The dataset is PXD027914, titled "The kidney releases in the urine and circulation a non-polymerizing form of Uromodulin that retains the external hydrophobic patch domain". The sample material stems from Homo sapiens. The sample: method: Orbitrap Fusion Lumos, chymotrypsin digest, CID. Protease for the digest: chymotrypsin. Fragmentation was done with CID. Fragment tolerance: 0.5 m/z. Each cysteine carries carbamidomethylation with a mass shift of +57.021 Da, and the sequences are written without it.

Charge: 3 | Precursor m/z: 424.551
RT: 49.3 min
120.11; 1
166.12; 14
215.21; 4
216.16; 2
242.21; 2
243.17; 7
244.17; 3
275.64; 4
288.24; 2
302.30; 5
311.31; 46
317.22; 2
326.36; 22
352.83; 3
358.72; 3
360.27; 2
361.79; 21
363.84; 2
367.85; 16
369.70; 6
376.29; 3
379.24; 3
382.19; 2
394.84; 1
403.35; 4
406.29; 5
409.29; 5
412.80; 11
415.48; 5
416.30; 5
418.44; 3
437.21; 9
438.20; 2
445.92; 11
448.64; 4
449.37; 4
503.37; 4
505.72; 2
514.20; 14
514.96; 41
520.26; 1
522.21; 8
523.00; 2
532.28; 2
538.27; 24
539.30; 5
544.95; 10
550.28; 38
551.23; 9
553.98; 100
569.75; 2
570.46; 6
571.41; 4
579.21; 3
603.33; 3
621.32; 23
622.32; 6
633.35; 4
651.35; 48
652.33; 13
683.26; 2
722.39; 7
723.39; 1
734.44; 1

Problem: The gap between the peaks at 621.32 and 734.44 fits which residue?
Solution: Measured gap 113.12 versus residue mass 113.08: a match to leucine or isoleucine (L/I).

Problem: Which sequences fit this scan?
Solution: HSPDLAIRDTF
Est. probability: 99%
Also possible: none

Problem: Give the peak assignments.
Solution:
y1 166.12
b5++ 275.64
b6++ 311.31
y5++ 326.36
y6++ 361.79
b7++ 367.85
y3 382.19
b4 437.21
b4 iso1 438.20
b8++ 445.92
b9++ 503.37
y4 538.27
y4 iso1 539.30
b10-H2O++ 544.95
b5 550.28
b5 iso1 551.23
b10++ 553.98
b6-H2O 603.33
b6 621.32
b6 iso1 622.32
y5-H2O 633.35
y5 651.35
y5 iso1 652.33
y6 722.39
y6 iso1 723.39
b7 734.44